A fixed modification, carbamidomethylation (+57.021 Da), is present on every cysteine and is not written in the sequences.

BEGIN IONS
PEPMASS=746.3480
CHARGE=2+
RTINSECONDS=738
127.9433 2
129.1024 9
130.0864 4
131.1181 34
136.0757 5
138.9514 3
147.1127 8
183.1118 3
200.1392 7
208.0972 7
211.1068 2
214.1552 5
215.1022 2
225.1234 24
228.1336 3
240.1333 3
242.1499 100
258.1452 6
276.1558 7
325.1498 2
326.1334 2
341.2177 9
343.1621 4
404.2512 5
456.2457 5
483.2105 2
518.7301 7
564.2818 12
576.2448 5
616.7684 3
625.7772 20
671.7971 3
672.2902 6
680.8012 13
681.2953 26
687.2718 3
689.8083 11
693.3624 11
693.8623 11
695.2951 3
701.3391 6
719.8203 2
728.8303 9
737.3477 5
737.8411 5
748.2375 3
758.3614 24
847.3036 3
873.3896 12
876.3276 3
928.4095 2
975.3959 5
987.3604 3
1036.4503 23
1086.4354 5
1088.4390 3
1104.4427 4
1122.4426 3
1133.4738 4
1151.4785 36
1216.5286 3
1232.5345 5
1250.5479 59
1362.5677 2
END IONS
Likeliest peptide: IQVDYDGHCKEK
Reliability: 99%
PTMs: only the fixed ones
Formula: C63H98N18O22S
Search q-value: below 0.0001
Protein match: Follistatin-related protein 1 (FSTL1, Q12841)
Position in protein: 90-101
Taxon: Homo sapiens
Neutral mass: 1490.681 Da
Fragment annotation: y1-H2O = 129.10, y1-NH3 = 130.09, imm Y = 136.08, y1 = 147.11, int(QV-CO) = 200.14, a2 = 214.16, int(VD) = 215.10, b2-NH3 = 225.12, int(QV) = 228.13, b2 = 242.15, y2-H2O = 258.15, y2 = 276.16, b3 = 341.22, int(QVD) = 343.16, y3 = 404.25, b4 = 456.25, int(GHCK) = 483.21, y8++ = 518.73, y4 = 564.28, y9++ = 576.24, y10-H2O++ = 616.77, y10++ = 625.78, y11-H2O++ = 680.80, y11-NH3++ = 681.30, y11++ = 689.81, y5 = 701.34, parent-H2O++ = 737.35, parent-NH3++ = 737.84, y6 = 758.36, y7 = 873.39, b8 = 928.41, y8 = 1036.45, b9 = 1088.44, y9-H2O = 1133.47, y9 = 1151.48, y10-H2O = 1232.53, y10 = 1250.55

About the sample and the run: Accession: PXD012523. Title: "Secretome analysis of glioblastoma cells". The sample was sourced from Homo sapiens. Conditions of this sample: strain: LN308 glioblastoma cell line; material: conditioned medium (secretome); medium: serum-free DMEM; extract: ethanol-precipitated proteins, tryptic digest. Proteolysis: trypsin. Mass spectrometer Q Exactive, fragmentation HCD.